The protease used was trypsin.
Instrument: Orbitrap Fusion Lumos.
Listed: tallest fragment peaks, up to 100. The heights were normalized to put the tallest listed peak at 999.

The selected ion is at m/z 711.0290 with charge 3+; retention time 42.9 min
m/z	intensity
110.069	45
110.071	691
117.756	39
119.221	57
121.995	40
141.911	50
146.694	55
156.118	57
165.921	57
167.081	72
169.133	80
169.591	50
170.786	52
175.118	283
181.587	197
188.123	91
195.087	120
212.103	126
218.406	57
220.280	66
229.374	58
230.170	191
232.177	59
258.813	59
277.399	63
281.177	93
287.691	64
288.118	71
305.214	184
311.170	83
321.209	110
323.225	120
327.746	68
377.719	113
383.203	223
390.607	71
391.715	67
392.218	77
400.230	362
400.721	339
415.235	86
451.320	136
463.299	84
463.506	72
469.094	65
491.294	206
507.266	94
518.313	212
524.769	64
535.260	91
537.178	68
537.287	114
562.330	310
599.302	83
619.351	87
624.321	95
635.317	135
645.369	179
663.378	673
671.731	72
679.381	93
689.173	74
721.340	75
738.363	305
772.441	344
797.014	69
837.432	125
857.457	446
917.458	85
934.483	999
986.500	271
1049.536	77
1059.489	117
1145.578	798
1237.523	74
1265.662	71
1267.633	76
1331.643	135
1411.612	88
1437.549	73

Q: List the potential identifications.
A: {"(+304.21)-WATHGEPNPVNSHPQR": "near certain, 99%"}

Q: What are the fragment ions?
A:
175.118: y1
400.230: y3
537.287: y4
624.321: y5
738.363: y6
837.432: y7
934.483: y8
524.769: y9²⁺
1145.578: y10
1331.643: y12
491.294: b1
562.330: b2
663.378: b3
400.721: b4²⁺
857.457: b5
986.500: b6
599.302: b8²⁺
383.203: y3-NH3
721.340: y6-NH3
917.458: y8-NH3
645.369: b3-H2O
391.715: b4-H2O²⁺
463.299: a1
195.087: internal-HG
212.103: internal-PN
311.170: internal-NPV
535.260: internal-PVNSH
110.071: imm H
305.214: whole tag